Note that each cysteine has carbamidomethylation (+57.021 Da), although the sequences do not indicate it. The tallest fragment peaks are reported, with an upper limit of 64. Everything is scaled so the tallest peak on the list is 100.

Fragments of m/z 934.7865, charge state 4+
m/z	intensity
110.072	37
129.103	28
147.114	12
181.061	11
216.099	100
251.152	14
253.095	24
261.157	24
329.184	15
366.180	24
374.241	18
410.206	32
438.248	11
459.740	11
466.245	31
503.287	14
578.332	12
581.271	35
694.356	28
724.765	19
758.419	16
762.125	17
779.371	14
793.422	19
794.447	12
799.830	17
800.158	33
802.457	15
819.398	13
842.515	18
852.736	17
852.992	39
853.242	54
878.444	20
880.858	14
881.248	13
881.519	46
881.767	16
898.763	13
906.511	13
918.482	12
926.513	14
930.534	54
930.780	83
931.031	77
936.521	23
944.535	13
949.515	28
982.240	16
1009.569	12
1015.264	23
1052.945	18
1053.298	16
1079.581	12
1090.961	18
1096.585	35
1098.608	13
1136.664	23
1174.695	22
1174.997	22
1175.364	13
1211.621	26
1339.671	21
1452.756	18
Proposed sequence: SQIHDIVLVGGSTRIPKIQKLLQDFFNGKELNK - 99%
Theoretical neutral mass: 3735.0836 Da
Mass error: +8.9 ppm
Intensity explained: 63%
Bond coverage: 16 of 32
Source protein: Heat shock cognate 71 kDa protein (HSPA8, P11142)
Protein positions: 329-361
Residues whose order the peaks leave open: S1-Q2, V9-L21, F26-K29
Matched peaks: y1 = 147.114, y2 = 261.157, y3 = 374.241, y4 = 503.287, y8 = 949.515, y9 = 1096.585, y10 = 1211.621, y11 = 1339.671, y12 = 1452.756, y29^3+ = 1090.961, y30^4+ = 852.736, b2 = 216.099, b3 = 329.184, b4 = 466.245, b5 = 581.271, b6 = 694.356, b7 = 793.422, b8 = 906.511, b21^3+ = 762.125, b23^3+ = 842.515, b24^3+ = 880.858, y1-H2O = 129.103, a4 = 438.248, parent-NH3^4+ = 930.534, internal-IH = 251.152, internal-HD = 253.095, internal-IHD = 366.180, H immonium = 110.072, y30^4+ isotope = 852.992, y30^4+ 2nd isotope = 853.242, parent-NH3^4+ isotope = 930.780, parent-NH3^4+ 2nd isotope = 931.031

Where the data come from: This sample is of Homo sapiens origin. The protease used was trypsin. Which fragmentation method? HCD.